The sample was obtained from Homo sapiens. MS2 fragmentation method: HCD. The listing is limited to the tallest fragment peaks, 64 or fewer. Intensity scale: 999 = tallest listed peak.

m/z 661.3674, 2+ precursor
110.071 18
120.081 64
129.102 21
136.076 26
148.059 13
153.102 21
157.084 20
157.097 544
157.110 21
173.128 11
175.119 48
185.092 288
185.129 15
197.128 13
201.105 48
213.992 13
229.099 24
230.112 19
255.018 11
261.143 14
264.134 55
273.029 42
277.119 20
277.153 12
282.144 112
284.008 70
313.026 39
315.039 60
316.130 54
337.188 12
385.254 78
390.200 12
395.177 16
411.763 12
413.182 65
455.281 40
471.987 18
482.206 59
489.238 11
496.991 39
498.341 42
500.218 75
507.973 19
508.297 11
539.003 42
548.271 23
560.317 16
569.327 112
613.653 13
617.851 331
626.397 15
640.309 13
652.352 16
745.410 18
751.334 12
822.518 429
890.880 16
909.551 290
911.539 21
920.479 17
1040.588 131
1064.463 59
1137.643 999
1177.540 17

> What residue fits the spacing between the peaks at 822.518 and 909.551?
A difference of 87.033 is observed; it matches serine (S), residue mass 87.032.

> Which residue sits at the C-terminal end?
The residue is arginine (R).

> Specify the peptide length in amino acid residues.
It contains 12 residues.

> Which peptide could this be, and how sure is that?
1. SPPMSPVQLPLR (secure)

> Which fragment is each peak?
1137.643 -> y10, 157.097 -> a2, 822.518 -> y7, 617.851 -> y11 2+, 909.551 -> y8, 185.092 -> b2, 1040.588 -> y9, 282.144 -> b3, 569.327 -> y10 2+, 385.254 -> y3, 500.218 -> b5, 413.182 -> b4, 482.206 -> b5-H2O, 264.134 -> b3-H2O, 316.130 -> internal-PMS, 201.105 -> internal-PM-CO, 175.119 -> y1, 498.341 -> y4, 455.281 -> y8 2+, 229.099 -> internal-PM, 157.110 -> y1-H2O, 560.317 -> y10-H2O 2+, 395.177 -> b4-H2O, 626.397 -> y5, 640.309 -> internal-PMSPVQ, 197.128 -> internal-PV, 411.763 -> y7 2+

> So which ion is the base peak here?
m/z 1137.643 corresponds to y10, i.e. the last 10 residues (PMSPVQLPLR), charge 1+.